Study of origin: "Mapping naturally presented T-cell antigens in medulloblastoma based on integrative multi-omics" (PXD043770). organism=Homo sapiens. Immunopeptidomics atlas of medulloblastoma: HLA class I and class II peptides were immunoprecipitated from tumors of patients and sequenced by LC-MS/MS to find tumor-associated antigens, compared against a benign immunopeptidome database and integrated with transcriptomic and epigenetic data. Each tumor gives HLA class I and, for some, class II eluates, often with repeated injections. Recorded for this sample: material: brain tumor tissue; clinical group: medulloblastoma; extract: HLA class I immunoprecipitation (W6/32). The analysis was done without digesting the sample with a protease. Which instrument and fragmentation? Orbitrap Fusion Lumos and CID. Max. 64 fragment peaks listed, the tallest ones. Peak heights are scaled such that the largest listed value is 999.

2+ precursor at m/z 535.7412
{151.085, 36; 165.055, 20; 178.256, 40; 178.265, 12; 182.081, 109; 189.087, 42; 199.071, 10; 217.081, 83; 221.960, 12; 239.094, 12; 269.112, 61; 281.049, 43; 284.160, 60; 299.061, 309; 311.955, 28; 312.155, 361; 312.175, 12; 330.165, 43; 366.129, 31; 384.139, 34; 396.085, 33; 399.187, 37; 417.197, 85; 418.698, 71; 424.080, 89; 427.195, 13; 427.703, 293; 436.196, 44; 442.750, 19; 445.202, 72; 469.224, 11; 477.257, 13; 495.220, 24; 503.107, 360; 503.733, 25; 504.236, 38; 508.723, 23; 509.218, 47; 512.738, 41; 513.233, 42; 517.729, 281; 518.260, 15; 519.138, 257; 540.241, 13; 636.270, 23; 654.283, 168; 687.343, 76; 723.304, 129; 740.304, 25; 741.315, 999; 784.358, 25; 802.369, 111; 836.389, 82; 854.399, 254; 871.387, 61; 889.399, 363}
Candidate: DTISNRDSY
Estimated confidence: 99%
Calculated monoisotopic mass: 1069.4676 Da
Mass error: +0.2 ppm
Matched intensity: 66%
Organism: Homo sapiens
Order taken from the database: D1-T2
Assigned peaks: 182.081 y1, 189.087 a2, 199.071 b2-H2O, 217.081 b2, 269.112 y2, 312.155 b3-H2O, 330.165 b3, 366.129 y3-H2O, 384.139 y3, 399.187 b4-H2O, 417.197 b4, 418.698 y7-H2O(2+), 427.703 y7(2+), 436.196 b8-H2O(2+), 445.202 b8(2+), 469.224 y8-H2O(2+), 513.233 b5-H2O, 540.241 y4, 636.270 y5-H2O, 654.283 y5, 687.343 b6, 723.304 y6-H2O, 741.315 y6, 784.358 b7-H2O, 802.369 b7, 836.389 y7-H2O, 854.399 y7, 871.387 b8-H2O, 889.399 b8